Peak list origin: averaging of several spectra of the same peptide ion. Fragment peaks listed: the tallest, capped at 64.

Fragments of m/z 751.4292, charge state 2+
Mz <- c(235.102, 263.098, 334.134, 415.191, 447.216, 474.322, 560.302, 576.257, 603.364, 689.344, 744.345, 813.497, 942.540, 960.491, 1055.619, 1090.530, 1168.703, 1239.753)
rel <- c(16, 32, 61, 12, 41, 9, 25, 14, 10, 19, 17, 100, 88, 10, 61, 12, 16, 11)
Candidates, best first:
  DFALLEPLEIITK, near certain
PTMs: none
Elemental formula: C71H116N14O21
Monoisotopic mass: 1500.8439 Da
Intensity explained: 88%
Backbone bonds with an ion: 7 of 12
Order not shown by the fragments: D1-F2, P7-L8, I10-K13
Peak labels: a2 at 235.102; b2 at 263.098; b3 at 334.134; b4 at 447.216; y4 at 474.322; b5 at 560.302; y5 at 603.364; b6 at 689.344; y7 at 813.497; y8 at 942.540; y9 at 1055.619; y10 at 1168.703; y11 at 1239.753

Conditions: Species sampled: Zea mays. Fragmentation method: CID.